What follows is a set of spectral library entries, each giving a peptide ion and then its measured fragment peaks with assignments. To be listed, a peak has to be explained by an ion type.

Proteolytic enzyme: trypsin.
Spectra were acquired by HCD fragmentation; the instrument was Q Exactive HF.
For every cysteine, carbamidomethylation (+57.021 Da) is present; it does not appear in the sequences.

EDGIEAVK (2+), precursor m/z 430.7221
102.055	19	a(1)
129.102	62	y(1)-H2O
130.087	75	y(1)-NH3
147.113	100	y(1)
217.082	8	a(2)
227.066	34	b(2)-H2O
228.171	5	y(2)-H2O
246.181	37	y(2)
300.155	11	int. GIE
314.172	5	int. IEA
317.218	53	y(3)
371.193	15	int. GIEA
397.172	12	b(4)-H2O
428.250	40	y(4)-H2O
446.261	96	y(4)
526.215	6	b(5)-H2O
559.346	6	y(5)
616.367	44	y(6)
731.397	11	y(7)
Probability: 0.99

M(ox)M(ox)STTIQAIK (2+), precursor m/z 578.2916
101.071	15	imm Q
129.103	100	y(1)-H2O
130.086	46	y(1)-NH3
147.113	83	y(1)
231.080	34	b(2)-CH4SO
295.079	38	b(2)
331.235	21	y(3)
459.293	16	y(4)
673.425	28	y(6)
774.472	29	y(7)
861.503	68	y(8)
992.451	50	b(9)-NH3
Probability: 0.99